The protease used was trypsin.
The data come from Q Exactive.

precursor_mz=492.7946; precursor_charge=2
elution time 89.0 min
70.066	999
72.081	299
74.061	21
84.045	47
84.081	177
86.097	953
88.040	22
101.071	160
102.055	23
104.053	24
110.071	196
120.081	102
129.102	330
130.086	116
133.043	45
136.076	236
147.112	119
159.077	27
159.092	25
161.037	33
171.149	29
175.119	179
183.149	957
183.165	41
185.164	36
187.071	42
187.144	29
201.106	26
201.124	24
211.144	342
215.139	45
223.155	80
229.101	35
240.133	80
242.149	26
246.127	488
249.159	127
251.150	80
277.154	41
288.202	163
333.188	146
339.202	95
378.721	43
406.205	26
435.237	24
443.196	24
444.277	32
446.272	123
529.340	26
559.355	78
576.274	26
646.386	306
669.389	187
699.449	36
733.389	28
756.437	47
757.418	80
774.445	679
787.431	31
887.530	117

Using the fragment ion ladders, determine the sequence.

Precursor m/z 492.7946 at 2+ works out to 983.575 Da neutral mass.

y fragments, read from the C-terminus, starting with one water and one proton (19.018):
y1 175.119: +156.101 = R
y3 333.188: +158.069 = a gap, perhaps A + S, or G + T
y4 446.272: +113.084 = L/I
y5 559.355: +113.083 = L/I
y6 646.386: +87.031 = S
y7 774.445: +128.059 = Q
y8 887.530: +113.085 = L/I
From the last y ion to the whole peptide (MH+): 97.05 = P

b series from the N-terminal end, starting value H+ (1.007):
b2 211.144: +210.137 = a gap, perhaps L/I + P
b3 339.202: +128.058 = Q

What the steps support is PLQSLL[158.069]R; they leave the rest open. Leu and Ile weigh the same, so both are written L.

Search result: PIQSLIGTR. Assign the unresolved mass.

158.069: GT, 158.069 by calculation
Peptide mass: 983.576 Da (calculated).

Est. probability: 99%
Marked peaks: {"70.066": "imm(P)", "74.061": "imm(T)", "84.045": "imm(Q-NH3)", "86.097": "imm(L/I)", "101.071": "imm(Q)", "159.077": "internal GT", "175.119": "y1", "183.149": "a2", "201.124": "internal SL", "211.144": "b2", "242.149": "internal IQ", "333.188": "y3", "339.202": "b3", "378.721": "y7-H2O^2+", "446.272": "y4", "559.355": "y5", "646.386": "y6", "756.437": "y7-H2O", "757.418": "y7-NH3", "774.445": "y7", "887.530": "y8"}